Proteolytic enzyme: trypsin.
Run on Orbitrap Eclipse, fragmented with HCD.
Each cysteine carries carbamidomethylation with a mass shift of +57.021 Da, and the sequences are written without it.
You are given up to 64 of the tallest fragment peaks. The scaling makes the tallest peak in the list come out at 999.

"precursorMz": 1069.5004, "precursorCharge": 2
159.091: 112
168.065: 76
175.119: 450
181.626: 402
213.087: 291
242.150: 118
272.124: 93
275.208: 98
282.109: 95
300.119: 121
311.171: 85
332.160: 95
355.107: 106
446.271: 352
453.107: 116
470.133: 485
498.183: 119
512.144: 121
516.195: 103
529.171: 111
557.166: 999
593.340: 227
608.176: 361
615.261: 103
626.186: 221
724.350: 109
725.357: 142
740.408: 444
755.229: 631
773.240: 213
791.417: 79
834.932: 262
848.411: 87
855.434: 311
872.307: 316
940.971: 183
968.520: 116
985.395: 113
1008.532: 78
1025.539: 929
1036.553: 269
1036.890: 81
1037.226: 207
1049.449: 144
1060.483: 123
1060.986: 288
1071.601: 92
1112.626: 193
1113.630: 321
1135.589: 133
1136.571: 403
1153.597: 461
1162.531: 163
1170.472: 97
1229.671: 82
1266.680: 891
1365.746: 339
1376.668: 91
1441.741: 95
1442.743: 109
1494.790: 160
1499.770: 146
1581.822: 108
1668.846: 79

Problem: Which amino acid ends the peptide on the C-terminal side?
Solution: K, that is, lysine.

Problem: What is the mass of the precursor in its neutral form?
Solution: Computed: 2136.986 Da. Method: (m/z − 1.00728) × 2.

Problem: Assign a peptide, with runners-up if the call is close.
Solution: CN(-nh3)PDSSEVLQGLDFFGNKK - 0.90

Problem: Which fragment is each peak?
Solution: {"275.208": "y(2)", "446.271": "y(4)", "593.340": "y(5)", "740.408": "y(6)", "855.434": "y(7)", "968.520": "y(8)", "1025.539": "y(9)", "1153.597": "y(10)", "1266.680": "y(11)", "1365.746": "y(12)", "1494.790": "y(13)", "1581.822": "y(14)", "791.417": "y(14)(2+)", "1668.846": "y(15)", "834.932": "y(15)(2+)", "940.971": "y(17)(2+)", "355.107": "b(3)", "470.133": "b(4)", "557.166": "b(5)", "773.240": "b(7)", "872.307": "b(8)", "985.395": "b(9)", "1170.472": "b(11)", "1135.589": "y(10)-H2O", "1136.571": "y(10)-NH3", "453.107": "b(4)-NH3", "626.186": "b(6)-H2O", "755.229": "b(7)-H2O", "529.171": "a(5)", "1060.483": "p-H2O(2+)", "1060.986": "p-NH3(2+)", "213.087": "int(PD)", "242.150": "int(LQ)", "282.109": "int(PDS-H2O)", "300.119": "int(PDS)", "516.195": "int(PDSSE)", "615.261": "int(PDSSEV)"}

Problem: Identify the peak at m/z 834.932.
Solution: m/z 834.932, ion y(15)(2+), the last 15 residues (SSEVLQGLDFFGNKK), charge 2+.

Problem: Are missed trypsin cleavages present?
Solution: 1 found, after K18.

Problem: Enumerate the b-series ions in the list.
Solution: b3, b4, b5, b7, b8, b9 and b11.

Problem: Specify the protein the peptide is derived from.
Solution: Probable ATP-dependent RNA helicase DDX52 (Ddx52, A0A8C2QLX9), residues 35 to 53; the same sequence is also encoded elsewhere (other genes: 1).